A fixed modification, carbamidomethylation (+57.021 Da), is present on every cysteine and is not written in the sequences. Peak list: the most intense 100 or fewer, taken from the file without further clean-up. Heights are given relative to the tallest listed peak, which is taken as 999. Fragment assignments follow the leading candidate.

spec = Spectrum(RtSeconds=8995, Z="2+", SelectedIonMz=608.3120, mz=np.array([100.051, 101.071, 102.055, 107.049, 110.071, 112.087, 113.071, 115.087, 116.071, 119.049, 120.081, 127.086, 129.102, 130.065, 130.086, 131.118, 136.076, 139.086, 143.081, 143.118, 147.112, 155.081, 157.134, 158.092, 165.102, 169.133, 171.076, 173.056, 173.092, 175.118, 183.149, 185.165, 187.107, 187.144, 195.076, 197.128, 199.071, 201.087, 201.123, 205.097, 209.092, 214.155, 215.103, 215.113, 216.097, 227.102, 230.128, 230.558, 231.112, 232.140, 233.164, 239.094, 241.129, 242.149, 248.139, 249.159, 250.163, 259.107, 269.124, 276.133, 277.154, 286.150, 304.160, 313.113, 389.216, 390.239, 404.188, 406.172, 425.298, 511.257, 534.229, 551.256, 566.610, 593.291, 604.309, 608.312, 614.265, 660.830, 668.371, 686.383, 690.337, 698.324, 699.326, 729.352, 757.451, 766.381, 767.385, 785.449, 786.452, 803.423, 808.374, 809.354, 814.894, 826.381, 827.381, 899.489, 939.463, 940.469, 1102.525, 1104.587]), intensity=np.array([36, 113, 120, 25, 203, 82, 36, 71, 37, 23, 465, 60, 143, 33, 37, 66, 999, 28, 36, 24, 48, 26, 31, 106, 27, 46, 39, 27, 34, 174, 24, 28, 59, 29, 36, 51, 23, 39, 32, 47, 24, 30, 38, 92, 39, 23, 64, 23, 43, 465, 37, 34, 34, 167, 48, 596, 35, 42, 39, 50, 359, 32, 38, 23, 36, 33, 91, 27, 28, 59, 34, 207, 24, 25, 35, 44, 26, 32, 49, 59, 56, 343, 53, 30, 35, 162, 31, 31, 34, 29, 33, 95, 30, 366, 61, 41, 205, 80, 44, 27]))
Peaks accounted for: immonium Q at 101.071, immonium R-NH3 at 112.087, immonium F at 120.081, immonium Y at 136.076, y(1)-NH3 at 158.092, internal GD at 173.056, y(1) at 175.118, internal FG at 205.097, internal IQ-CO at 214.155, y(2)-NH3 at 215.113, y(2) at 232.140, internal IQ at 242.149, a(2) at 249.159, a(2) isotope at 250.163, y(5)++ at 276.133, b(2) at 277.154, internal IQF at 389.216, b(3) at 390.239, y(4) at 404.188, y(5)-NH3 at 534.229, y(5) at 551.256, precursor++ at 608.312, y(6) at 698.324, y(6) isotope at 699.326, y(7)-H2O at 808.374, y(7)-NH3 at 809.354, y(7) at 826.381, y(7) isotope at 827.381, y(8) at 939.463, y(8) isotope at 940.469, y(9) at 1102.525
Rank 1: LYIQFFGDGR, probability 0.99
Mods: none
Elemental formula: C58H82N14O15
Matched intensity: 65%
Backbone bonds with an ion: 8 of 9
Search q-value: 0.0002

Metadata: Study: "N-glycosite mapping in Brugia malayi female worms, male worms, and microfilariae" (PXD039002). The analysed material came from Brugia malayi. Recorded for this sample: material: whole worms; time: adult male; treatment: PNGase F deglycosylation in 18O water; extract: total tryptic peptides (no enrichment). The digest was prepared with trypsin. Note that the instrument was Q Exactive.